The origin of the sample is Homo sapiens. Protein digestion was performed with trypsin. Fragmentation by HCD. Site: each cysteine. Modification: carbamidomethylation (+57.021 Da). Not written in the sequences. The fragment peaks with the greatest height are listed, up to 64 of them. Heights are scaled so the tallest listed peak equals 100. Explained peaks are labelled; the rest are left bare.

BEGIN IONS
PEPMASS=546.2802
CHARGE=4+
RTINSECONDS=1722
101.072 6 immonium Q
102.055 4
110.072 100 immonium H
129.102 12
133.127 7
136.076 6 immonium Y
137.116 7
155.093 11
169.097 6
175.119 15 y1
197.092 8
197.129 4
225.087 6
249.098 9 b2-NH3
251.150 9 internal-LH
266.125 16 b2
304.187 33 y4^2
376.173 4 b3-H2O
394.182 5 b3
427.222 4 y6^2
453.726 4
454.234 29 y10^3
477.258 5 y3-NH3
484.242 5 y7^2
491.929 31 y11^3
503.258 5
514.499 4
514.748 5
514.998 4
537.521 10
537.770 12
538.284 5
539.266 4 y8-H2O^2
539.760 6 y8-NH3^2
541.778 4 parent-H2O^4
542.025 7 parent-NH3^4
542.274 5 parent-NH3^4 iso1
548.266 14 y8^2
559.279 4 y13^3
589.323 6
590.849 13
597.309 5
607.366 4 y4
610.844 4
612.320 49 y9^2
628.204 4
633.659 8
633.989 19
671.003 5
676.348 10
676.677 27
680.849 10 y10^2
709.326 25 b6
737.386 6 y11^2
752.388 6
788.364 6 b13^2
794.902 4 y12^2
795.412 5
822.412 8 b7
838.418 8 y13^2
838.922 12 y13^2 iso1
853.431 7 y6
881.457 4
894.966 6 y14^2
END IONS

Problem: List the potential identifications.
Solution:
1) HQQLSDLHKQNMDIYRR (99%)

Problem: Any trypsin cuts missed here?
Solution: 2, after K9 and R16.

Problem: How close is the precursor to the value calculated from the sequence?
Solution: The error is +2.5 ppm relative to the theoretical m/z of 546.2788.

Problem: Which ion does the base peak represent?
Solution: At m/z 110.072 the ion is immonium H, which denotes the immonium ion of histidine.

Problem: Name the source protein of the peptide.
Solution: RNA-binding protein 5 (RBM5, P52756), residues 665 to 681.